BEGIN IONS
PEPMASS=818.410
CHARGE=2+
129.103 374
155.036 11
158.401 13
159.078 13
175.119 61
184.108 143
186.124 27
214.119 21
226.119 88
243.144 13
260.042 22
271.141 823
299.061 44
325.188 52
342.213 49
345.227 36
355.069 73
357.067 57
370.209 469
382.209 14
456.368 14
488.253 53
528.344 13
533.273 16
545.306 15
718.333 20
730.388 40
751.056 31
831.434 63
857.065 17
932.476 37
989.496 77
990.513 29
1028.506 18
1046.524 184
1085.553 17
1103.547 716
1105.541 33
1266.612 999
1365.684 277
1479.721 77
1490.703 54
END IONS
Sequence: (cam)-VNVYGGGTTGQAEAVR, probability 85%
Formula: C68H110N22O25
Monoisotopic mass: 1634.8012 Da
Backbone bonds with an ion: 12 of 15
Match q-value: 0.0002
Residues the ladder does not order: G10-Q11, A12-E13, A14-V15
Fragment matches:
| m/z | ion |
|---|---|
| 129.10 | a(1) |
| 159.08 | internal-GT |
| 175.12 | y(1) |
| 186.12 | internal-NV-CO |
| 214.12 | internal-NV |
| 243.14 | a(2) |
| 271.14 | b(2) |
| 342.21 | a(3) |
| 345.23 | y(3) |
| 370.21 | b(3) |
| 533.27 | b(4) |
| 545.31 | y(5) |
| 730.39 | y(7) |
| 831.43 | y(8) |
| 932.48 | y(9) |
| 989.50 | y(10) |
| 1028.51 | y(11)-H2O |
| 1046.52 | y(11) |
| 1103.55 | y(12) |
| 1266.61 | y(13) |
| 1365.68 | y(14) |
| 1479.72 | y(15) |

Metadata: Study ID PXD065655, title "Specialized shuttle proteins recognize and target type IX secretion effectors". organism=Flavobacterium johnsoniae. The sample: strain: CJ1827 (streptomycin-resistant derivative of ATCC 17061); material: cell lysate; medium: Casitone Yeast Extract (CYE); extract: anti-GFP co-immunoprecipitation after DSSO cross-linking. Enzyme: trypsin. The instrument was Q Exactive Plus. The software merged each recognised isotope cluster into one peak at charge 1.